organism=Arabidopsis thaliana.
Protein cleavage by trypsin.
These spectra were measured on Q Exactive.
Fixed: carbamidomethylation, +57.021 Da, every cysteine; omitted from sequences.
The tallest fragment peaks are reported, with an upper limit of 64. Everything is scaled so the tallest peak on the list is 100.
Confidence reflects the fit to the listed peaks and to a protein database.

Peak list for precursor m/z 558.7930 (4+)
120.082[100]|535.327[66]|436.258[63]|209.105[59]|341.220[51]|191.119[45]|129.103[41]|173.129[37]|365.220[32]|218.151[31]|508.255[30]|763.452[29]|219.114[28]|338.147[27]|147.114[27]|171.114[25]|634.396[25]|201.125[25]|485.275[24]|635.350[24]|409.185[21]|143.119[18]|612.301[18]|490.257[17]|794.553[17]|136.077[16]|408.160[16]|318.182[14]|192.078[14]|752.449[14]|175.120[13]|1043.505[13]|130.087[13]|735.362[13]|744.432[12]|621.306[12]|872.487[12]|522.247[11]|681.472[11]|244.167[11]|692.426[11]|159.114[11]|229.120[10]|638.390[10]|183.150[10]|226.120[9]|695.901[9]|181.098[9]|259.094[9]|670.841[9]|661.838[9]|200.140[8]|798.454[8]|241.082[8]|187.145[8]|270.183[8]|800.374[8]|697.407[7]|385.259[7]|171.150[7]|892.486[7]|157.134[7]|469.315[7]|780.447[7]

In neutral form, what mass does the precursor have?
2231.143 Da, obtained as 4 × (m/z − 1.00728).

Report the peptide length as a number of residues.
20 residues long.

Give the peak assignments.
ion	m/z
imm F	120.082
y1-H2O	129.103
y1-NH3	130.087
imm Y	136.077
int AV-CO	143.119
y1	147.114
int AV	171.114
int AF-CO	191.119
y2-H2O	200.140
y2-NH3	201.125
b2	209.105
y2	218.151
int AF	219.114
int VE	229.120
int EE-H2O	241.082
int EE	259.094
int VVA	270.183
int VAF	318.182
b3	338.147
y3	365.220
int PYM[Oxidation]	408.160
b4	409.185
y4	436.258
b5	508.255
y5	535.327
b11-H2O 2+	612.301
b11 2+	621.306
y6	634.396
b12-H2O 2+	661.838
b12 2+	670.841
b13 2+	735.362
y8	892.486
b9	1043.505

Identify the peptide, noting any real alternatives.
AHEAVKPYM[Oxidation]PTVEEVVAFAK [99%]

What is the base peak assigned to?
The peak at m/z 120.082 belongs to imm F, i.e. the immonium ion of phenylalanine.